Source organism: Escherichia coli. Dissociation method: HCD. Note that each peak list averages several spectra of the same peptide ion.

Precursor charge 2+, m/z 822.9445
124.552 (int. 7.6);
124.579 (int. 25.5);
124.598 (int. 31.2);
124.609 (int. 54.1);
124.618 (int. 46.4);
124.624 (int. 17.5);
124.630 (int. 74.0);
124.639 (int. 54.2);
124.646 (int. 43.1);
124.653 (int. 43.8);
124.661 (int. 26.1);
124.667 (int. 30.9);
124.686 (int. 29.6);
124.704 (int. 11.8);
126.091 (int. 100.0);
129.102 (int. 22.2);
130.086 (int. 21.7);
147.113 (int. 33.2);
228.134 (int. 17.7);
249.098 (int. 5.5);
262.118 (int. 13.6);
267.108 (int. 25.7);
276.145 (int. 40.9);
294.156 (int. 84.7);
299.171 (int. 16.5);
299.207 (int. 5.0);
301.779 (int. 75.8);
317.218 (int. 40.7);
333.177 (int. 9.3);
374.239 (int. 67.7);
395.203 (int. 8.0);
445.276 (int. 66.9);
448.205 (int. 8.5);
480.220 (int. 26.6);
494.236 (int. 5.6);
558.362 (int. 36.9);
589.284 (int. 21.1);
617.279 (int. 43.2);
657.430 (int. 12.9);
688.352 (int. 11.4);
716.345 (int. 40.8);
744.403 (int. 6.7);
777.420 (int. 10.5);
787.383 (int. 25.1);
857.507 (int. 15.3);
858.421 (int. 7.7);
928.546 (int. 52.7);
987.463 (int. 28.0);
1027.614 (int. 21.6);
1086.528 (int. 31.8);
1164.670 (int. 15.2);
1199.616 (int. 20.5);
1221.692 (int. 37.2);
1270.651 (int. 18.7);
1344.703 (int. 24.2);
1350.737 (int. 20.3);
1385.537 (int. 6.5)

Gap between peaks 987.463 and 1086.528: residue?
A difference of 99.065 is observed; it matches valine (V), residue mass 99.068.

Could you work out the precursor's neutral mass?
In daltons, 1643.874, from (m/z − 1.00728) × 2.

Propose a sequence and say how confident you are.
GVHEGHVAAEVIAGK[+43.0058]K
Assignment confidence: 0.99

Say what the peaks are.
{"y1": 147.113, "b3": 294.156, "b5": 480.220, "b6": 617.279, "b7": 716.345, "b8": 787.383, "b9": 858.421, "b10": 987.463, "b10^2+": 494.236, "b11": 1086.528, "b12": 1199.616, "b13": 1270.651, "y1-17": 130.086, "b3-18": 276.145, "a2": 129.102, "a6": 589.284, "a7": 688.352}

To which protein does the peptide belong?
Dihydrolipoyl dehydrogenase (lpdA, P0A9P0), residues 324 to 339.

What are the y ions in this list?
y1.

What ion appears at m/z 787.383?
m/z 787.383 is identified as b8, representing the first 8 residues (GVHEGHVA), charge 1+.

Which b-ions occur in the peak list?
b3, b5, b6, b7, b8, b9, b10, b11, b12 and b13.